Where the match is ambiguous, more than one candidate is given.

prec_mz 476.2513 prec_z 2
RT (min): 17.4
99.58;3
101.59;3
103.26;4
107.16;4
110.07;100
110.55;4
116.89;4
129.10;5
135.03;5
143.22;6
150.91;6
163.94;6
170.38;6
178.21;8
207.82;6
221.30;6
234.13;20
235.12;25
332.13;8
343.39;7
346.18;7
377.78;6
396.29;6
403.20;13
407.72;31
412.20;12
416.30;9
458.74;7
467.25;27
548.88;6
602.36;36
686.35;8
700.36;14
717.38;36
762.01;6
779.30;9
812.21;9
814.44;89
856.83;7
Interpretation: HPDADRLK
Assignment confidence: 99%
Alternatives: none
Monoisotopic mass: 950.4934 Da; Explained intensity: 69%; Bonds covered: 5 of 7; Protein match: Phenylalanine--tRNA ligase beta subunit (pheT, A5FFM8); Protein's organism: Flavobacterium johnsoniae
Interpreted peaks:
* 110.07 = Imm-H
* 814.44 = y(7)
* 602.36 = y(5)
* 717.38 = y(6)
* 407.72 = y(7) 2+
* 467.25 = precursor-H2O 2+
* 235.12 = b(2)
* 700.36 = y(6)-NH3
* 403.20 = b(7) 2+
* 416.30 = y(3)
* 332.13 = b(3)-H2O
* 129.10 = y(1)-H2O

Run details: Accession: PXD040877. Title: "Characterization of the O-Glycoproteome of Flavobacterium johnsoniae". The sample was prepared from Flavobacterium johnsoniae UW101. Proteolysis: trypsin. Acquired on Orbitrap Fusion Lumos.